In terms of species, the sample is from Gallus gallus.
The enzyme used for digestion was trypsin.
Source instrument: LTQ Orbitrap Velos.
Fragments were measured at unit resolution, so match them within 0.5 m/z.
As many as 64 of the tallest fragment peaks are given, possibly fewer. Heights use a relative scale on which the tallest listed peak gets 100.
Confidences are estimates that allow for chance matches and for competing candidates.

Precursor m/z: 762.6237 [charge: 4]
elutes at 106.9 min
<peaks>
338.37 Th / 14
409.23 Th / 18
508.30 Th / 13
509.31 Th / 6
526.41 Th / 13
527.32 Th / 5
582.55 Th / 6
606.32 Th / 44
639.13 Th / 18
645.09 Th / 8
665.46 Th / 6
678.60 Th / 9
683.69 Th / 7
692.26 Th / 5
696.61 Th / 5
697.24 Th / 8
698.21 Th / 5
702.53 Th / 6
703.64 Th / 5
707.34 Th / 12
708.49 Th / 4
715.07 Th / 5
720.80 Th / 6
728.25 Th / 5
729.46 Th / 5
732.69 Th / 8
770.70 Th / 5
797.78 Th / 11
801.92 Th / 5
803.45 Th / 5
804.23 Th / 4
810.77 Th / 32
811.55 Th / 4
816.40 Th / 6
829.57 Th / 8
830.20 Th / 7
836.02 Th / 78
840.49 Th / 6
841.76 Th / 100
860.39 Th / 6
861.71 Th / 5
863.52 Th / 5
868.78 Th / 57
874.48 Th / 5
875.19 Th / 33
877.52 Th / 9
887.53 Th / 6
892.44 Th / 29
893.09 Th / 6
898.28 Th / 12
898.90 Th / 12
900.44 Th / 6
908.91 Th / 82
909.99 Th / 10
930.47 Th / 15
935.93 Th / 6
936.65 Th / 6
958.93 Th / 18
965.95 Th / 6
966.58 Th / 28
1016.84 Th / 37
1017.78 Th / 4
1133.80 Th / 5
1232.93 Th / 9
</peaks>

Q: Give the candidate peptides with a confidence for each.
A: EILAVDC[Carbamidomethyl]SQTDPVQSQLREQFEDALR
How sure: 0.99

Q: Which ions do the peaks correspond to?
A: 338.37 [b(3)-H2O+]; 526.41 [b(5)+]; 527.32 [b(5)+ isotope]; 606.32 [y(15)+++]; 732.69 [y(6)-H2O+]; 810.77 [y(13)++]; 841.76 [y(21)+++]; 860.39 [y(14)++]; 861.71 [y(7)-NH3+]; 908.91 [y(15)++]; 1016.84 [b(9)+ or y(17)++]; 1232.93 [b(11)+]